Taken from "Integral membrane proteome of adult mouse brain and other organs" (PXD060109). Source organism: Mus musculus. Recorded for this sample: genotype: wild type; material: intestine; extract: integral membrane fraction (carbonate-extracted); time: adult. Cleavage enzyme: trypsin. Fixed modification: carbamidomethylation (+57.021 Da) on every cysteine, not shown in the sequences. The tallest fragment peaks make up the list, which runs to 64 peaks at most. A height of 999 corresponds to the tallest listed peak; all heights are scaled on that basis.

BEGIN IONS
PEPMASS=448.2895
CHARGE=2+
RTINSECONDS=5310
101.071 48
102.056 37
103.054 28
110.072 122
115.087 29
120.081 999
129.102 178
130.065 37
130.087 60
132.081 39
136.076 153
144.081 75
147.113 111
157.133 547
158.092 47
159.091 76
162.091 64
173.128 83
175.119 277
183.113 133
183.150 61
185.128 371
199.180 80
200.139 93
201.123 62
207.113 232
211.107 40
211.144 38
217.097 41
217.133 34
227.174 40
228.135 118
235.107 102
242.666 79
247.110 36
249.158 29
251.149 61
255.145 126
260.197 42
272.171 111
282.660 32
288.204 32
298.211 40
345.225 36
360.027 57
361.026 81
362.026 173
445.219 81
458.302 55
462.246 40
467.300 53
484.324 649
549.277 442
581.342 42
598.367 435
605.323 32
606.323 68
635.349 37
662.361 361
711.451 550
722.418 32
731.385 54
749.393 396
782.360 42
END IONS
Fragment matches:
* 175.119 = y1+
* 484.324 = y4+
* 242.666 = y4++
* 598.367 = y5+
* 711.451 = y6+
* 185.128 = b2+
* 298.211 = b3+
* 158.092 = y1-NH3+
* 467.300 = y4-NH3+
* 581.342 = y5-NH3+
* 157.133 = a2+
Proposed peptide: ALLNPLVR
Est. probability: 98%
Modifications: none
Formula: C41H74N12O10
Precursor error: -0.7 ppm
Backbone bonds with an ion: 4 of 7
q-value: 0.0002
Protein: Glutathione hydrolase 6 (Ggt6, Q6PDE7)
Location: 281-288
Organism: Mus musculus
Observed mass: 894.564 Da
Residues the ladder does not order: A1-L2, P5-V7